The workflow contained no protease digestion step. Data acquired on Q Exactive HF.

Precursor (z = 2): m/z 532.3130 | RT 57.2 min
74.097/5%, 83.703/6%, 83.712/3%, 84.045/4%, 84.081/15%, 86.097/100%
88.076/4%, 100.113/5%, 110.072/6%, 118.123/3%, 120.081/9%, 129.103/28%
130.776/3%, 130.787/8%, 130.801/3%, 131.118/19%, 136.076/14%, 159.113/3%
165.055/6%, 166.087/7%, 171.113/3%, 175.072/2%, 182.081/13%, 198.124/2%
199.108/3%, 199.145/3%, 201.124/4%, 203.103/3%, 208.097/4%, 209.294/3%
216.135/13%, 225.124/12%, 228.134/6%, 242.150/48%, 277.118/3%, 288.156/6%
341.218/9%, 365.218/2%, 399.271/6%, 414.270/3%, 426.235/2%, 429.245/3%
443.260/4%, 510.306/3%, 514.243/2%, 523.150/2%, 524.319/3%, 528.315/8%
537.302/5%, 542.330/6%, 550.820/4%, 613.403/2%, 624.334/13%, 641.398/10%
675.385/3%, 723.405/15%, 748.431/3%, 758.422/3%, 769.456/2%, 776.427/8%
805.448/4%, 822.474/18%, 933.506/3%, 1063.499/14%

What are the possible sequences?
IQVVSKNLY [99%]

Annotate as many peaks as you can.
84.045 Q-NH3 immonium | 84.081 K-NH3 immonium | 86.097 L/I immonium | 136.076 Y immonium | 182.081 y1 | 198.124 SK-H2O internal | 199.145 VV internal | 216.135 SK internal | 225.124 b2-NH3 | 228.134 QV internal | 242.150 b2 | 341.218 b3 | 414.270 VVSK internal | 429.245 VSKN internal | 443.260 SKNL internal | 537.302 y4 | 624.334 y5 | 723.405 y6 | 769.456 b7 | 805.448 y7-NH3 | 822.474 y7 | 933.506 y8-NH3